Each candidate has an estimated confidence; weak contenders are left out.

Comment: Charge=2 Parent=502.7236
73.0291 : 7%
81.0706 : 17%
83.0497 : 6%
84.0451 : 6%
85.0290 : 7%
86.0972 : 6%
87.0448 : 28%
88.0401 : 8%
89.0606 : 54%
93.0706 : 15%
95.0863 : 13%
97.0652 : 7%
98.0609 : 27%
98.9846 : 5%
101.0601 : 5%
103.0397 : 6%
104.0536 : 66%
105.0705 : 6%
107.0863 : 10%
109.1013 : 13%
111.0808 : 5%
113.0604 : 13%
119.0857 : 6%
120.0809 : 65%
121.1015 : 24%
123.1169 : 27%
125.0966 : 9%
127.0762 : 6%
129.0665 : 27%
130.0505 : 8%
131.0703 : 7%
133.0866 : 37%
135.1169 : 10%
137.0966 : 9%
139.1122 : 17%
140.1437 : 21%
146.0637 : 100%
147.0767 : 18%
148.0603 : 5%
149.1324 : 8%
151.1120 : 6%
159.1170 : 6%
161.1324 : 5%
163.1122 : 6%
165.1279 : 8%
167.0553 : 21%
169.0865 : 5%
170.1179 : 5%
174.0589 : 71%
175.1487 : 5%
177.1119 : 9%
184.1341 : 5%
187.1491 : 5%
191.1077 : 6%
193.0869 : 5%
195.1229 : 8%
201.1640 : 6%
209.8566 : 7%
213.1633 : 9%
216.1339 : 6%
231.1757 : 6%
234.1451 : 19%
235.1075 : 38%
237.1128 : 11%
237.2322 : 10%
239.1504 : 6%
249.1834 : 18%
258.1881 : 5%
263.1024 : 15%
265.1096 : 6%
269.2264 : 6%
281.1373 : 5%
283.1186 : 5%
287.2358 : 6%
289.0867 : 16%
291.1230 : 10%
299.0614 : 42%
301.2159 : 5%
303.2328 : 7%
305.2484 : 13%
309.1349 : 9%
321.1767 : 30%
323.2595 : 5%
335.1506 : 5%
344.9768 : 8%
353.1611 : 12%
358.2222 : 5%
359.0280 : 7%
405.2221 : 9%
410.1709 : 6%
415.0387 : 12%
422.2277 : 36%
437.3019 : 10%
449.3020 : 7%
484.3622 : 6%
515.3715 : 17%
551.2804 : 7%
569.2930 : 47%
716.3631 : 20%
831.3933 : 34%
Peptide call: [+42.0106]-MDFFTSSK [near certain]
Chemical formula: C45H65N9O15S
Theoretical neutral mass: 1003.4321 Da
Precursor error: +0.6 ppm
Share of listed intensity explained: 36%
Cleavages seen: 6 of 7
Observed mass: 1003.433 Da
Order not shown by the fragments: S7-K8
What each peak is: 88.04 imm D, 104.05 imm M, 120.08 imm F, 146.06 a1, 174.06 b1, 216.13 y2-H2O, 234.15 y2, 289.09 b2, 321.18 y3, 410.17 int DFF, 422.23 y4, 551.28 y5-H2O, 569.29 y5, 716.36 y6, 831.39 y7

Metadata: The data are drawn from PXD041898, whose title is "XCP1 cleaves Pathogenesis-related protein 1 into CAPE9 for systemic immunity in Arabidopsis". Sample from Arabidopsis thaliana. Sample conditions: material: Leaf; genotype: wild type; treatment: salicylic acid. The protein sample was treated with trypsin for digestion. Source instrument: Q Exactive HF.